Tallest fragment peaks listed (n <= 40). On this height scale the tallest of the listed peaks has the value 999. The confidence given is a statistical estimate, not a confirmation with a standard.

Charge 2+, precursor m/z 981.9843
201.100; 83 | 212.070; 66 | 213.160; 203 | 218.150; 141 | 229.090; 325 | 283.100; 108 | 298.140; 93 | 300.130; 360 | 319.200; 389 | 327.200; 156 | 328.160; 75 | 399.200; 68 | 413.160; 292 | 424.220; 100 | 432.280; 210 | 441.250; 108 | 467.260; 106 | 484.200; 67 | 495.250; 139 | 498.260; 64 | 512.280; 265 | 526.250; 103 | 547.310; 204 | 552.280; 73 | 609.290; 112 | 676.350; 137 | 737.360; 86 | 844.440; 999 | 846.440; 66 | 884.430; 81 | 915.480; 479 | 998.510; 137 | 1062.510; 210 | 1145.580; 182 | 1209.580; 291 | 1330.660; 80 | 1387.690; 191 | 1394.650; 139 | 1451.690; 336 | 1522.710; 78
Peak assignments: b2 213.16, y2 218.15, internal PAE 298.14, internal NNA 300.13, y3 319.20, b3 327.20, internal VNN 328.16, internal VNNA 399.20, b4-NH3 424.22, y4 432.28, b4 441.25, b5-NH3 495.25, b5 512.28, internal PAEDI 526.25, y5 547.31, b6-NH3 552.28, b7-NH3 609.29, y6 676.35, b8-NH3 737.36, y8 844.44, b9-NH3 884.43, y9 915.48, y10-CH4SO 998.51, y10 1062.51, y11-CH4SO 1145.58, y11 1209.58, y13-CH4SO 1330.66, y14-CH4SO 1387.69, y13 1394.65, y14 1451.69, y15 1522.71
Best match: LVNNAGGQFM(ox)APAEDITAK
Conf.: very strong, 99%
Modifications: oxidation on M10; Molecular formula: C84H135N23O29S; Calculated monoisotopic mass: 1961.9517 Da; Cleavages seen: 14 of 18; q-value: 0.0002; Source protein: Peroxisomal trans-2-enoyl-CoA reductase (Pecr, Q9WVK3); Cleavage: one end was not made by the enzyme; Order taken from the database: L1-V2, G7-Q8, P12-A13, A18-K19

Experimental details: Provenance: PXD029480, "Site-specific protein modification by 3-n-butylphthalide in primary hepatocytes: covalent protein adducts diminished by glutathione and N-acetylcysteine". The sample is from Rattus norvegicus. The proteins were cleaved with trypsin. The data come from Q Exactive HF-X.